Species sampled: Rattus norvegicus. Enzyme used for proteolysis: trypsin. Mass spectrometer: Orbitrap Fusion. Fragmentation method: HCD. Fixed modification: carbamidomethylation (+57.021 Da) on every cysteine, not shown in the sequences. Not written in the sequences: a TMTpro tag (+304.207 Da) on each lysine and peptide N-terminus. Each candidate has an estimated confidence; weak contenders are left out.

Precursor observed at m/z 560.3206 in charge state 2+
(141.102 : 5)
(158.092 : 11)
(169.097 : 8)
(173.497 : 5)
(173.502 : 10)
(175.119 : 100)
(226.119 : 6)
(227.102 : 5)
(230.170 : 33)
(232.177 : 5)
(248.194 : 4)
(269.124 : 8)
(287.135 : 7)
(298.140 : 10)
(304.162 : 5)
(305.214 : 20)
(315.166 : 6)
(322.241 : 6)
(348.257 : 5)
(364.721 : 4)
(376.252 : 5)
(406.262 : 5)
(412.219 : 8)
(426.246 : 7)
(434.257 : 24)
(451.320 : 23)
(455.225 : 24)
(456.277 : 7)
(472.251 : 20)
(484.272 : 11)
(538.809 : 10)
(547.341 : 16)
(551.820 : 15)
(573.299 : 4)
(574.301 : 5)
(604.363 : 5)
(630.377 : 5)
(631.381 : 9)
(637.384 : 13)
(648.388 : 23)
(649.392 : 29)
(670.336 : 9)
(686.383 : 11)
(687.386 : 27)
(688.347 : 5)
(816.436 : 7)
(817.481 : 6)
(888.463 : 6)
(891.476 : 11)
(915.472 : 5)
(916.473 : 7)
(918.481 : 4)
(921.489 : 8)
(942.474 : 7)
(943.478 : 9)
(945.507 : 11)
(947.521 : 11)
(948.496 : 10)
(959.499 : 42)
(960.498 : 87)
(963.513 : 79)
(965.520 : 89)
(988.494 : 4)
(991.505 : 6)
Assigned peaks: 175.119 is y1, 304.162 is y2, 472.251 is y4, 573.299 is y5, 686.383 is y6, 434.257 is b1, 547.341 is b2, 648.388 is b3, 158.092 is y1-NH3, 287.135 is y2-NH3, 455.225 is y4-NH3, 630.377 is b3-H2O, 406.262 is a1, 298.140 is int. PAE, 305.214 is intact tag
What it could be: {"ELTPAER": "highly likely"}
Molecular formula: C42[13C]7H83N11[15N]2O16 | Calculated monoisotopic mass: 1118.6256 Da | Precursor error: +0.9 ppm | Matched intensity: 29% | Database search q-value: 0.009 | Observed mass: 1118.627 Da | Stretches of unproven order: P4-A5